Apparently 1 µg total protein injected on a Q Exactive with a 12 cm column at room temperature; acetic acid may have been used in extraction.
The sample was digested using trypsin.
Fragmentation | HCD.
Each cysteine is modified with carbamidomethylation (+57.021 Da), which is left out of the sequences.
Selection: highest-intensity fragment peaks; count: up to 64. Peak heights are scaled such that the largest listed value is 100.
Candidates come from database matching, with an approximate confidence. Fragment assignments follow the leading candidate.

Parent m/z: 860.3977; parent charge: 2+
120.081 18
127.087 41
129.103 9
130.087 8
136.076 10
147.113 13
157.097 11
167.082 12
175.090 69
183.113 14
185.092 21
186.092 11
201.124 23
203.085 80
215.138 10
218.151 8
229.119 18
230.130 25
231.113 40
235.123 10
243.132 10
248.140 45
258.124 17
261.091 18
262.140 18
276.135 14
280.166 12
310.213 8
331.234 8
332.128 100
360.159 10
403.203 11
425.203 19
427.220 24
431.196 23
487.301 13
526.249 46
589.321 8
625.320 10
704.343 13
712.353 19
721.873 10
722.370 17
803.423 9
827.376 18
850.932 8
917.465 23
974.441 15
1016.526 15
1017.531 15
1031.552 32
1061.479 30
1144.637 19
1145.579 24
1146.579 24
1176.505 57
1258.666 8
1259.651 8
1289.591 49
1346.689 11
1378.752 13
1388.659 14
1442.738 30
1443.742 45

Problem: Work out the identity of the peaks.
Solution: 147.113 y1 +K, 262.140 y2 +D, 425.203 y3 +Y, 526.249 y4 +T, 625.320 y5 +V, 712.353 y6 +S, 827.376 y7 +D, 974.441 y8 +F, 1061.479 y9 +S, 1176.505 y10 +D, 1289.591 y11 +L, 1388.659 y12 +V, 203.085 b2 +AM, 332.128 b3 +E, 431.196 b4 +V, 129.103 y1-H2O, 130.087 y1-NH3, 175.090 a2, 403.203 a4, 183.113 int(VT-H2O), 201.124 int(VT), 229.119 int(EV), 261.091 int(ME), 360.159 int(MEV), 120.081 imm(F), 136.076 imm(Y)

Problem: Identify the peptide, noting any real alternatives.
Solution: AMEVLDSFDSVTYDK - very strong
Another precursor seems to contribute: QFPSIEVNVDEELAK/2 at m/z 859.44, with 218.151 y2, 276.135 b2, 331.234 y3, 589.321 y5, 704.343 y6, 1016.526 y9, 1442.738 y13